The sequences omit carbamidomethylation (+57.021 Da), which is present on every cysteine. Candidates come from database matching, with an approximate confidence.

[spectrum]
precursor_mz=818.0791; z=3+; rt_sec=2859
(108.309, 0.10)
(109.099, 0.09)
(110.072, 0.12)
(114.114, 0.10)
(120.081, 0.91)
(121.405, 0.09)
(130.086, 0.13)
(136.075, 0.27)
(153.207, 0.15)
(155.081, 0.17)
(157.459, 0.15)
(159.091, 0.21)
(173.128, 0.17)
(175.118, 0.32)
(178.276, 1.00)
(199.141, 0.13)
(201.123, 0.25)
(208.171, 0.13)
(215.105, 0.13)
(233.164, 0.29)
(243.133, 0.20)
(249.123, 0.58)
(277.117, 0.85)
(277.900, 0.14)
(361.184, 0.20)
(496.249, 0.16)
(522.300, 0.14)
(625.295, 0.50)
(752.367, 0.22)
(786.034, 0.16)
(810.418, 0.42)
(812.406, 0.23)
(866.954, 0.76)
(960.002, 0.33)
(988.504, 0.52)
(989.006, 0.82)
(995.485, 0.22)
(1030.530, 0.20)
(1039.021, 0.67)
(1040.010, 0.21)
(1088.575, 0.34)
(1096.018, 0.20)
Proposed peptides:
1. FEVTGWLQIQAVRPSDEGTYR - 90%
Modifications: none
Molecular formula: C110H166N30O34
Precursor mass error: -1.1 ppm
Matched intensity: 66%
From protein: Kazal-type serine protease inhibitor domain-containing protein 1 (KAZALD1, Q96I82)
Location: 232-252
Observed mass: 2451.215 Da
Peaks accounted for: 120.081: Imm-F, 136.075: Imm-Y, 159.091: Imm-W, 173.128: VT-CO internal, 175.118: y(1), 201.123: VT internal, 249.123: a(2), 277.117: b(2), 496.249: y(4), 625.295: y(5), 810.418: y(14)(2+), 812.406: p-NH3(3+), 866.954: y(15)(2+), 960.002: y(16)(2+), 988.504: y(17)(2+), 989.006: y(17)(2+) iso1, 1030.530: y(18)-NH3(2+), 1039.021: y(18)(2+), 1088.575: y(19)(2+)

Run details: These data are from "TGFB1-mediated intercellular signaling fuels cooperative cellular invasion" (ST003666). The sample is from Homo sapiens. Sample conditions: material: conditioned medium; strain: follower subpopulation. The protease here was trypsin. Mass spectrometer: Thermo Orbitrap Fusion Lumos Tribrid. Fragmentation method: HCD.